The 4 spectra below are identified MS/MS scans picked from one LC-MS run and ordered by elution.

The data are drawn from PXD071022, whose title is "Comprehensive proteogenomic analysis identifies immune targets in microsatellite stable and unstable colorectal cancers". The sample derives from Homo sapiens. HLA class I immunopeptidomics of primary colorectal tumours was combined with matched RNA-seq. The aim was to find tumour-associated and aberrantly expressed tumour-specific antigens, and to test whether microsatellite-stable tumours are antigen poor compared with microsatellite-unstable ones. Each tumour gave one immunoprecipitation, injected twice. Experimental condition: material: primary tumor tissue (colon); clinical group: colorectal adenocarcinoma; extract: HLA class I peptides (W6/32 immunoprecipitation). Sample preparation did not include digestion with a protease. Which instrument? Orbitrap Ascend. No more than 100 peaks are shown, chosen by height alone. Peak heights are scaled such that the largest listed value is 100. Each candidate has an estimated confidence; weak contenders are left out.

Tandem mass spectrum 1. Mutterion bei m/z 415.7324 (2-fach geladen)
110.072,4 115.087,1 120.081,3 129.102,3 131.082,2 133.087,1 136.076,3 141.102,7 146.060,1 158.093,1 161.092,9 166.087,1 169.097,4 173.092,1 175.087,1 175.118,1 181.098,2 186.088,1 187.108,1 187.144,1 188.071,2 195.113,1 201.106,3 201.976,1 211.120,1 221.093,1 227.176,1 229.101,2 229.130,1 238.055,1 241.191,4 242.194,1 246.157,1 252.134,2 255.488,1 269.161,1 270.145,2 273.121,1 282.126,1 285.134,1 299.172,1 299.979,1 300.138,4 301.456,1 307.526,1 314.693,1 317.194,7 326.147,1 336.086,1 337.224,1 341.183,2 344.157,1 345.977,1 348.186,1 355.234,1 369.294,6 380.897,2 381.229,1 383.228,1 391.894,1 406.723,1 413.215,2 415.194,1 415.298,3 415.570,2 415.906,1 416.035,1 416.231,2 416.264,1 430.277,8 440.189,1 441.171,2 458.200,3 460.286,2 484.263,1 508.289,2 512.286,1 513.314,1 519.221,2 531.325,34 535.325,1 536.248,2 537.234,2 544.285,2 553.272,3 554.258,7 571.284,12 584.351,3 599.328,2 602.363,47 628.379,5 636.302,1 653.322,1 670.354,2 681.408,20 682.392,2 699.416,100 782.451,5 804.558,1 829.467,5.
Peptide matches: {"MPATLARA": "very high"}
PTMs: none
Calculated mass: 829.4480 Da
Bonds covered: 6 of 7
Taxon: Homo sapiens
Measured neutral mass: 829.450 Da
Interpreted peaks: y2 = 246.157, y3 = 317.194, y4 = 430.277, y5 = 531.325, y6 = 602.363, y7 = 699.416, b2 = 229.101, b3 = 300.138, y2-NH3 = 229.130, y5-H2O = 513.314, y6-H2O = 584.351, y7-H2O = 681.408, y7-NH3 = 682.392, b3-H2O = 282.126, a2 = 201.106, precursor-H2O²⁺ = 406.723, PA-CO internal = 141.102, PA internal = 169.097, AT internal = 173.092, PAT-H2O internal = 252.134, PAT internal = 270.145, PATL internal = 383.228

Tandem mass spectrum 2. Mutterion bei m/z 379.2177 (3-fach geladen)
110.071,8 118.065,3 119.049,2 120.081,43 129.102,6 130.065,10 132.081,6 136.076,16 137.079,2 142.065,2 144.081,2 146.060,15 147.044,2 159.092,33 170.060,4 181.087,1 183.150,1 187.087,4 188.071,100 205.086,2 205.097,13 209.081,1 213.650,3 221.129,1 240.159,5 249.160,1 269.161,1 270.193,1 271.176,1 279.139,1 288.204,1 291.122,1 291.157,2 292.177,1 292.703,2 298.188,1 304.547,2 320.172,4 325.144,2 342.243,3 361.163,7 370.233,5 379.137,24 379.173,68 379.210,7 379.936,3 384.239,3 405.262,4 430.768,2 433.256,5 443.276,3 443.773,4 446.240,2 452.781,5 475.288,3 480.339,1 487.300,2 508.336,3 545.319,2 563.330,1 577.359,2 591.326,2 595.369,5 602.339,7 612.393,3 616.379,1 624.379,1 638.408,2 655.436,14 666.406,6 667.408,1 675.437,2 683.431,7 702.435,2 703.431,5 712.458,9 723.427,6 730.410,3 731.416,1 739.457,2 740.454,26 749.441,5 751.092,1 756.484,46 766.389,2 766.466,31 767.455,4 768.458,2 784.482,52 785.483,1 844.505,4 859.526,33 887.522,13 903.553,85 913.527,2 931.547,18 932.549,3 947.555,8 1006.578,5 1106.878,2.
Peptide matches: {"RLRVSATFW": "very high"}
PTMs: none
Calculated mass: 1134.6298 Da
Bonds covered: 6 of 8
Measured neutral mass: 1134.631 Da
Interpreted peaks: y1 = 205.097, b2 = 270.193, b3²⁺ = 213.650, b5 = 612.393, b6 = 683.431, b7 = 784.482, b8 = 931.547, y1-H2O = 187.087, b4-NH3 = 508.336, b5-NH3 = 595.369, b5-NH3²⁺ = 298.188, b6-NH3 = 666.406, b7-H2O = 766.466, b7-NH3 = 767.455, a6 = 655.436, a7 = 756.484, a8 = 903.553, imm(F) = 120.081, imm(W) = 159.092, b6-NH3 isotope = 667.408, b7-NH3 isotope = 768.458, b7 isotope = 785.483, b8 isotope = 932.549
Probably mixed in: RYLTGAWRL/3 at m/z 379.22, with y2 = 288.204, b2 = 320.172, b3 = 433.256, y4 = 545.319, b5 = 591.326, y5 = 602.339

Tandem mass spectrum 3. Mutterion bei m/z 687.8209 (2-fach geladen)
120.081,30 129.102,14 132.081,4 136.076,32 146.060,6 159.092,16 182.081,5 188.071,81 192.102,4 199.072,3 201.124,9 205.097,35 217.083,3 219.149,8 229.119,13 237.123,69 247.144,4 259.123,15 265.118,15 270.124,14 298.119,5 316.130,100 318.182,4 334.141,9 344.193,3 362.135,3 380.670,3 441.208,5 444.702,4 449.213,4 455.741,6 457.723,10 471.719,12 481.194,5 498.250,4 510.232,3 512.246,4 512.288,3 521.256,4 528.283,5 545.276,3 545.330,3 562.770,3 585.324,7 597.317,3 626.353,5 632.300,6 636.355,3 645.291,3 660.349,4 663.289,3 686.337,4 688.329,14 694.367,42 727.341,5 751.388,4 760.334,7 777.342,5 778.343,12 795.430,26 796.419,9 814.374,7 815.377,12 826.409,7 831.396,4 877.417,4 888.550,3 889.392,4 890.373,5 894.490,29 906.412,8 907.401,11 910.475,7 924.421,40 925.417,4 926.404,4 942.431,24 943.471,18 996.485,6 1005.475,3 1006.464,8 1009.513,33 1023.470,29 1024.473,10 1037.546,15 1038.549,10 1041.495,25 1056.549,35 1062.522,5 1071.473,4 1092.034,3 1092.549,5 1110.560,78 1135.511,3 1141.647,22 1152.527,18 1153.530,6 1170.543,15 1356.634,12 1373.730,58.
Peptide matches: {"QSKNSSYFVEW": "very high"}
PTMs: none
Calculated mass: 1373.6252 Da
Bonds covered: 6 of 10
Measured neutral mass: 1373.627 Da
Interpreted peaks: y1 = 205.097, y2 = 334.141, b3 = 344.193, b5 = 545.276, b6 = 632.300, b8 = 942.431, b8²⁺ = 471.719, b9 = 1041.495, b9²⁺ = 521.256, b10 = 1170.543, y2-H2O = 316.130, b2-NH3 = 199.072, b4-NH3 = 441.208, b7-NH3 = 778.343, b8-H2O = 924.421, b9-H2O²⁺ = 512.246, b10-H2O = 1152.527, imm(F) = 120.081, imm(Y) = 136.076, imm(W) = 159.092, b8-H2O isotope = 925.417, b10-H2O isotope = 1153.530
Probably mixed in: TYTDVTPRQFF/2 at m/z 687.84, with b2 = 265.118, b4 = 481.194, y4 = 597.317, y5 = 694.367, y7 = 894.490, y8 = 1009.513, b9 = 1062.522, y9 = 1110.560

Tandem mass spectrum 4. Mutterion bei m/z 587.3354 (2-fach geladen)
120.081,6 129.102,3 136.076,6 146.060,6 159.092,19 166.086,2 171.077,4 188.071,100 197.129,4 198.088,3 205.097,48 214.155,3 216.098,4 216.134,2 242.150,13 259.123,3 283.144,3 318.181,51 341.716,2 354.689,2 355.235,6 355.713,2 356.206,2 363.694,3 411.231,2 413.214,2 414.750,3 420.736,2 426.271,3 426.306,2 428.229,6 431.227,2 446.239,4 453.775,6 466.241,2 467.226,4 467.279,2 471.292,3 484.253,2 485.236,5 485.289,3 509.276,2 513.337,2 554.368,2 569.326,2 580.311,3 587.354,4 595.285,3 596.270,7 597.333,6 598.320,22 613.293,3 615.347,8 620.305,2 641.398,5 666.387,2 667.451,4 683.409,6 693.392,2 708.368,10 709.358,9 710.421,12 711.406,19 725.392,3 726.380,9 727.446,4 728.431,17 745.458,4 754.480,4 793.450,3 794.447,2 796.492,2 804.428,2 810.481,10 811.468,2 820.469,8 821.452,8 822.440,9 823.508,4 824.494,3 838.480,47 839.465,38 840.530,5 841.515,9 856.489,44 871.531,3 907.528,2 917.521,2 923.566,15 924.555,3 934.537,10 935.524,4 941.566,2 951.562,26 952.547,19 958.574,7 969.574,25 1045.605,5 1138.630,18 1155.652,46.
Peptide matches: {"QSSKALLQLW": "very high"}
PTMs: none
Calculated mass: 1172.6554 Da
Bonds covered: 7 of 9
Taxon: Homo sapiens
Measured neutral mass: 1172.656 Da
Interpreted peaks: y1 = 205.097, y2 = 318.181, y3 = 446.239, y8 = 958.574, y9 = 1045.605, b2 = 216.098, b4 = 431.227, b6 = 615.347, b7 = 728.431, b8 = 856.489, b9 = 969.574, b9²⁺ = 485.289, y3-H2O = 428.229, b2-H2O = 198.088, b4-H2O = 413.214, b5-H2O = 484.253, b5-NH3 = 485.236, b6-H2O = 597.333, b6-NH3 = 598.320, b7-H2O = 710.421, b7-NH3 = 711.406, b7-H2O²⁺ = 355.713, b7-NH3²⁺ = 356.206, b8-H2O = 838.480, b8-NH3 = 839.465, b9-H2O = 951.562, b9-NH3 = 952.547, a6 = 587.354, LQ-CO internal = 214.155, SK internal = 216.134, LQ internal = 242.150, LLQ internal = 355.235, ALLQ internal = 426.271, KALL internal = 426.306, imm(W) = 159.092